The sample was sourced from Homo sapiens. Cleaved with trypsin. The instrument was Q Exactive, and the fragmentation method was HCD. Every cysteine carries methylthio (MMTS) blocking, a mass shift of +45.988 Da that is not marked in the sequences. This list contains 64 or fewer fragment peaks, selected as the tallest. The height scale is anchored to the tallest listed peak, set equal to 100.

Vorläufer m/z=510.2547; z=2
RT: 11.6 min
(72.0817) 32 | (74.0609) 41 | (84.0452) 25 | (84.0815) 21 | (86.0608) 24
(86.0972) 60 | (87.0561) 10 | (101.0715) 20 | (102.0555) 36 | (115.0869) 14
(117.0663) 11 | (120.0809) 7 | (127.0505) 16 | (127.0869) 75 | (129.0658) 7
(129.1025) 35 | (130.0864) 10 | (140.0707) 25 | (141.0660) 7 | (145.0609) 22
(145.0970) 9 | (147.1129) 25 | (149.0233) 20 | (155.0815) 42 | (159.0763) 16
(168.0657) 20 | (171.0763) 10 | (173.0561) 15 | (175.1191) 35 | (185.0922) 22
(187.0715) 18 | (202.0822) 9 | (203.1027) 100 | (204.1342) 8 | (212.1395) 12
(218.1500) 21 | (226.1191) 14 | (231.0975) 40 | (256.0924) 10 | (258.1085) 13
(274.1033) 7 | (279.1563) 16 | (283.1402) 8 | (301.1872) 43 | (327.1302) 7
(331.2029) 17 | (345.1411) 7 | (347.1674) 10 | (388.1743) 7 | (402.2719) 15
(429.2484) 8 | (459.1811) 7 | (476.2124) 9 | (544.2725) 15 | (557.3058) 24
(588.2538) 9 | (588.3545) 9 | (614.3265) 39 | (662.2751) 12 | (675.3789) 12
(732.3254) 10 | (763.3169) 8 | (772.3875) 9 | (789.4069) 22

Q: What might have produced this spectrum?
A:
1. TENSGEALAK (99%)

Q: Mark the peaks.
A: a1 = 74.0609 | imm E-H2O = 84.0452 | imm K-NH3 = 84.0815 | imm L/I = 86.0972 | imm N = 87.0561 | imm E = 102.0555 | y1-H2O = 129.1025 | y1-NH3 = 130.0864 | y1 = 147.1129 | a2 = 203.1027 | y2 = 218.1500 | b2 = 231.0975 | internal SGE-H2O = 256.0924 | internal GEA = 258.1085 | internal SGE = 274.1033 | b3-H2O = 327.1302 | b3 = 345.1411 | y4 = 402.2719 | y8-NH3 = 772.3875 | y8 = 789.4069

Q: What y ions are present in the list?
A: y1, y2, y4 and y8.

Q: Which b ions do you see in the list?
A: b2 and b3.

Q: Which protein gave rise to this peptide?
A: Thymocyte nuclear protein 1 (THYN1, Q9P016), residues 25 to 34.